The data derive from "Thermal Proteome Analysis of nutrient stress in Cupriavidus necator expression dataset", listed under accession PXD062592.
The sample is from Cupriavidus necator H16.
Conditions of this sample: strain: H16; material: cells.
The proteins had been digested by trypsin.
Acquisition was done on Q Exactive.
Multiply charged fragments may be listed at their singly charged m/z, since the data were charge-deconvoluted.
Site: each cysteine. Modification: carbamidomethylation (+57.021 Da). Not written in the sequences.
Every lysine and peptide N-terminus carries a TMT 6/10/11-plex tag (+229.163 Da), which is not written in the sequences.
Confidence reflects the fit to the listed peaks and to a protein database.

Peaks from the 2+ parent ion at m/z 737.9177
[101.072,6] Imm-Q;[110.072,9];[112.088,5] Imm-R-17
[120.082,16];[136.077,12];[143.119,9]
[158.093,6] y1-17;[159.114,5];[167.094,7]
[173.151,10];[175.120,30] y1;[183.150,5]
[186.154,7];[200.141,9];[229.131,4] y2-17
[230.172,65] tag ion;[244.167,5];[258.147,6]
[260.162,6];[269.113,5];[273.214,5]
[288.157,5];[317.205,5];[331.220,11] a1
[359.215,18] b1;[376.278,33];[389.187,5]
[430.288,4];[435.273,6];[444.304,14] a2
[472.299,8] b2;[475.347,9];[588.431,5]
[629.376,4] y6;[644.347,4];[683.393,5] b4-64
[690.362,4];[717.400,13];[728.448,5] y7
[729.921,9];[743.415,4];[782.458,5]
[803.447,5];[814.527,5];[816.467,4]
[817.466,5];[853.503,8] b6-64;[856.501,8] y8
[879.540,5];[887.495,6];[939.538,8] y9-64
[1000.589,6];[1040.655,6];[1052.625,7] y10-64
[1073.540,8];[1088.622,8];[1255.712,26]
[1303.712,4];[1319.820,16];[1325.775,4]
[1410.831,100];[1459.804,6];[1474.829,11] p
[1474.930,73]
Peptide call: EIM[Oxidation]QVALAQAR [good]
Calculated monoisotopic mass: 1473.8176 Da; Precursor mass error: +2.2 ppm; Bond coverage: 6 of 10; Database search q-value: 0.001; Source protein: Polyribonucleotide nucleotidyltransferase (pnp, Q0KCT4); Species: Cupriavidus necator